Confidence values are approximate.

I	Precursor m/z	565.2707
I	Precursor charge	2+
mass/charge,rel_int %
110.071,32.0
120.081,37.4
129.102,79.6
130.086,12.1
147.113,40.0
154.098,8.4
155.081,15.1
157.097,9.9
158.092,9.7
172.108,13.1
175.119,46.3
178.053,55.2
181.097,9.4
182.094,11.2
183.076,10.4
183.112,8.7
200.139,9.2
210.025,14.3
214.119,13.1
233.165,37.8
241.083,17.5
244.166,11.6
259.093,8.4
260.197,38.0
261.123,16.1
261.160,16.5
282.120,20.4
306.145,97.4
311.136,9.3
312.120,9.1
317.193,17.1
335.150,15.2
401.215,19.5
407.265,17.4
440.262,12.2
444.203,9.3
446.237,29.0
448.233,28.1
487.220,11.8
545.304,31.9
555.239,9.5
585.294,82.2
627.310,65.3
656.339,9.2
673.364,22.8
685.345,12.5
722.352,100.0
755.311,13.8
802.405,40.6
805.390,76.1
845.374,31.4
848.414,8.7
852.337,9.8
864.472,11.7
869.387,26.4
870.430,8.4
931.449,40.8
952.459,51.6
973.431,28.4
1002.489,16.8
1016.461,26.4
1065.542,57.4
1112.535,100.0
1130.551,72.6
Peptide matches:
* IFM[Oxidation]HHLC[Carbamidomethyl]R, 0.99
Mods: oxidation on M3 and carbamidomethylation on C7
Molecular formula: C49H76N16O11S2
Precursor error: -4.6 ppm
Explained intensity: 32%
Cleavages seen: 7 of 7
Residues the ladder does not order: none
Assignments: y5 722.352; y4 585.294; y6-CH4SO 805.390; y7-CH4SO 952.459; y1 175.119; a2 233.165; imm(F) 120.081; imm(H) 110.071; y3 448.233; y7 1016.461; y6 869.387; b2 261.160; y2 335.150; y1-NH3 158.092

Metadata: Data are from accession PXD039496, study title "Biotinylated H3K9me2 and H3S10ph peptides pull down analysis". Taxonomy: Mus musculus. Mouse spermatogonial stem cells were differentiated in vitro for 48 h by co-culture with testicular somatic cells, and lysates were used for pull-down with biotinylated histone H3 peptides. Unmodified H3, H3K9me2 and H3S10ph peptide baits (three replicates each) were compared to identify modification-specific binding proteins. The sample: strain: EGFP-SSC cell line; material: spermatogonial stem cell lysate; treatment: H3K9me2 peptide bait; time: 48 h differentiation co-culture; extract: biotin-streptavidin peptide pull-down, on-bead digest. enzyme=trypsin. Acquisition was done on Orbitrap Fusion Lumos. Where isotope peaks gave a fragment's charge, it was converted to its singly charged m/z.